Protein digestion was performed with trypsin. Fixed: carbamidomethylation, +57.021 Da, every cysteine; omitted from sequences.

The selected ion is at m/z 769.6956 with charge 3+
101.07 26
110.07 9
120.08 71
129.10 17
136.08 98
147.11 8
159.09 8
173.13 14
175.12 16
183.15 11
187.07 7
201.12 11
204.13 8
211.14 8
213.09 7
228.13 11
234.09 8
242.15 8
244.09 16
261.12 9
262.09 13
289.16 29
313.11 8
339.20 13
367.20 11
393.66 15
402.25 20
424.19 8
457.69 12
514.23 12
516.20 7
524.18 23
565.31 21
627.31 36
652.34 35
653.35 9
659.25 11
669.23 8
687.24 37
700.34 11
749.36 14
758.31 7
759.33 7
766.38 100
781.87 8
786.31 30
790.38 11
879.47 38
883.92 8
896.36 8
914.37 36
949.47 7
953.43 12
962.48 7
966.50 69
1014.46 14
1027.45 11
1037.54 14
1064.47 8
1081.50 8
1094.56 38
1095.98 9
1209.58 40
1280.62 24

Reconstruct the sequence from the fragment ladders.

For the precursor at m/z 769.6956 in charge state 3+, the neutral mass is 2306.065 Da.

y series, read from the C-terminus, starting from water plus a proton (19.018):
y1 175.12: +156.10 = R
y? 289.16: +114.04 = a mass that would fit N, or G + G
y? 402.25: +113.09 = L/I
y? 565.31: +163.06 = Y
y? 652.34: +87.03 = S
y? 766.38: +114.04 = N
y? 879.47: +113.09 = L/I
y? 966.50: +87.03 = S
y? 1037.54: +71.04 = A
y? 1094.56: +57.02 = G
y? 1209.58: +115.02 = D
y? 1280.62: +71.04 = A
Spacing between the final y ion and MH+: 1026.45 = a gap (residues unknown)

Take a proton (1.007) as the start and read the b series from the N-terminus:
b2 262.09: +261.08 = a gap that fits C(+57.02) + T, or M(+15.99) + N (order open)
b4 524.18: +262.09 = a gap that fits D + F, or M + M (order open)
b5 687.24: +163.06 = Y
b6 786.31: +99.07 = V
b7 914.37: +128.06 = Q
b8 1027.45: +113.08 = L/I

Combined: (261.08 Da)(262.09 Da)YVQLADGASLNSYL(114.04 Da)R. These steps give only the mass of each gap. L stands for leucine or isoleucine, which have the same mass.

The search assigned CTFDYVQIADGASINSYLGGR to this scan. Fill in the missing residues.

- C(cam)T: calculated 261.078, observed 261.08
- FD: calculated 262.095, observed 262.09
- GG: calculated 114.043, observed 114.04
The whole peptide comes to 2306.064 Da, against 2306.065 measured.

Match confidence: almost certain
Peak annotations: 101.07 = imm. Q, 120.08 = imm. F, 136.08 = imm. Y, 173.13 = internal SI-CO, 175.12 = y1, 187.07 = internal AD, 201.12 = internal SI, 228.13 = internal VQ, 234.09 = a2, 242.15 = internal QI, 244.09 = internal ADG, 262.09 = b2, 289.16 = y3, 402.25 = y4, 524.18 = b4, 565.31 = y5, 652.34 = y6, 659.25 = a5, 669.23 = b5-H2O, 687.24 = b5, 749.36 = y7-NH3, 766.38 = y7, 786.31 = b6, 879.47 = y8, 896.36 = b7-H2O, 914.37 = b7, 949.47 = y9-NH3, 966.50 = y9, 1027.45 = b8, 1037.54 = y10, 1094.56 = y11, 1209.58 = y12, 1280.62 = y13